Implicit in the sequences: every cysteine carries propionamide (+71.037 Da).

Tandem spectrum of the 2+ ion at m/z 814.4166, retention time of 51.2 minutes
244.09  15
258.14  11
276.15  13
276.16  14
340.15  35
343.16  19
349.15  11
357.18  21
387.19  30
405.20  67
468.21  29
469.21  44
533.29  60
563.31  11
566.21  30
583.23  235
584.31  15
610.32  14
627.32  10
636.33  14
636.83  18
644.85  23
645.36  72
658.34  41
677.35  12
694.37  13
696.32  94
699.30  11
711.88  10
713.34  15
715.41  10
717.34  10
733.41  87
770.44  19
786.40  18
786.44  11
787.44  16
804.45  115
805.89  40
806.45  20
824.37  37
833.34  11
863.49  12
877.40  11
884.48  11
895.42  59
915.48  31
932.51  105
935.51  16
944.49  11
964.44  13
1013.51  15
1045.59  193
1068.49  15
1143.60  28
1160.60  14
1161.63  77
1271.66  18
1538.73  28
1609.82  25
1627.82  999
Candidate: [-17.0265]-QEVQDLQASLKEEK (0.99)
Modifications: cyclisation to pyroglutamate on the N-terminus | Elemental formula: C69H114N18O27 | Precursor mass error: +5.3 ppm | Intensity explained: 81% | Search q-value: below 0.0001 | Observed mass: 1626.819 Da | Order not fixed by the main ion series: Q1-E2, S9-L10, E13-K14
What each peak is:
internal QD	244.09
y2-H2O	258.14
y2	276.16
b3	340.15
internal VQD	343.16
internal EVQ	357.18
y3-H2O	387.19
y3	405.20
b4	468.21
y4	533.29
b5-NH3	566.21
b5	583.23
y11-NH3++	636.33
y11-NH3++ isotope	636.83
y11++	644.85
y12++	694.37
b6	696.32
y6-H2O	715.41
y6	733.41
y7-H2O	786.44
y7	804.45
prec-NH3++	805.89
b7	824.37
b8-H2O	877.40
b8	895.42
y8-NH3	915.48
y8	932.51
b9-H2O	964.44
y9	1045.59
y10-NH3	1143.60
y10	1160.60
y11-NH3	1271.66
prec	1627.82

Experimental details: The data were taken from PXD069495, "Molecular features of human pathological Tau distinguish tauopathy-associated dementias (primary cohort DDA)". The specimen is from Homo sapiens. Sample details: material: cerebral cortex; clinical group: chronic traumatic encephalopathy; extract: sarkosyl-insoluble fraction. Digestion of the proteins employed trypsin. The instrument used was timsTOF Pro.